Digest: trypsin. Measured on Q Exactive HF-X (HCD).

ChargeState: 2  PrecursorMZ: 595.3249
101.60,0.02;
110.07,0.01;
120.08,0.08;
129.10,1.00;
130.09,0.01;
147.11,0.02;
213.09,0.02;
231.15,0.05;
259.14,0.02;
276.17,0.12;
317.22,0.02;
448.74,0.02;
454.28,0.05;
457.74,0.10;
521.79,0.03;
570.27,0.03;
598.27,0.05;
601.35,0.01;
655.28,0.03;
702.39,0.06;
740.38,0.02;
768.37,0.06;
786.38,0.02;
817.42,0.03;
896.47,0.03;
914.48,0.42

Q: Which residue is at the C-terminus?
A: K, lysine.

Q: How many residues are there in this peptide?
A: 10 residues in total.

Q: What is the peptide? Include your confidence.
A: FKPDTFHGLK
Confidence: 99%

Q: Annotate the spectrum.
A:
- 110.07: immonium H
- 120.08: immonium F
- 129.10: y1-H2O
- 130.09: y1-NH3
- 147.11: y1
- 213.09: int(PD)
- 259.14: b2-NH3
- 276.17: b2
- 317.22: y3
- 448.74: y8-H2O^2
- 454.28: y4
- 457.74: y8^2
- 521.79: y9^2
- 598.27: int(PDTFH)
- 601.35: y5
- 655.28: int(PDTFHG)
- 702.39: y6
- 817.42: y7
- 896.47: y8-H2O
- 914.48: y8